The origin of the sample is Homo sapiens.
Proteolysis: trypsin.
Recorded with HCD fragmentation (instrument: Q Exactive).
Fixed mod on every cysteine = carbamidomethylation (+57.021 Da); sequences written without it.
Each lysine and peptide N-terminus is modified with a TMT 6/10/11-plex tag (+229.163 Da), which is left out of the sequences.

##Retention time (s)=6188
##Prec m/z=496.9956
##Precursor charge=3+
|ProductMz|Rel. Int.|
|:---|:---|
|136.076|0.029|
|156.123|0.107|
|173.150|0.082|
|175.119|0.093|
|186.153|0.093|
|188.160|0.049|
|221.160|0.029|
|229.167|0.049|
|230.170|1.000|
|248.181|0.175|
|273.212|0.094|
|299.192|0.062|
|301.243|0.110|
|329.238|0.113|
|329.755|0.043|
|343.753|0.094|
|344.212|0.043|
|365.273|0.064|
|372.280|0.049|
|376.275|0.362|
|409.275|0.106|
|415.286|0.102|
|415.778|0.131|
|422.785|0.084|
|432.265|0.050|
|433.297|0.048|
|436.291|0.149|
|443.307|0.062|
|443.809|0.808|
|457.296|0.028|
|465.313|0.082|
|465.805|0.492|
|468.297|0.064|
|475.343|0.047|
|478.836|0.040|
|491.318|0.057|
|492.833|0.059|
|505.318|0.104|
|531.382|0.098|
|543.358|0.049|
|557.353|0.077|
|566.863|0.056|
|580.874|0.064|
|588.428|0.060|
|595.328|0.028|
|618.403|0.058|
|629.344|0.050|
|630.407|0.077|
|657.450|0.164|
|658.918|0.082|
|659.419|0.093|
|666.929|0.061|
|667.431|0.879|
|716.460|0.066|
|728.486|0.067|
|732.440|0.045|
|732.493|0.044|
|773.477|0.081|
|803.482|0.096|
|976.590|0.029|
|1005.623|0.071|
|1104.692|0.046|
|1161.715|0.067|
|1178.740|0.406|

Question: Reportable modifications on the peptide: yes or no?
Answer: No modification to report.

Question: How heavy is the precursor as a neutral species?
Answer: 1487.965 Da, i.e. (m/z − 1.00728) × 3.

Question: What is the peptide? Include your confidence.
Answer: VKANLEK
Certainty: 0.99

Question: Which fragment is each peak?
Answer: 230.170 = cleaved tag, 301.243 = a1, 329.238 = b1, 343.753 = b2 2+, 376.275 = y1, 436.291 = b4 2+, 491.318 = parent-NH3 3+, 492.833 = b5 2+, 505.318 = y2, 557.353 = b6 2+, 580.874 = y6 2+, 618.403 = y3, 732.440 = y4, 803.482 = y5

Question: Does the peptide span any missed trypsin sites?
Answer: 1, located after K2.

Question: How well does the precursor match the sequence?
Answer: The mass error is +0.4 ppm, as the calculated m/z is 496.9954.

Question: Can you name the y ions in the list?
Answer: y1, y2, y3, y4, y5 and y6.

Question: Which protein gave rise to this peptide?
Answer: Myosin-9 (MYH9, P35579), residues 1211 to 1217.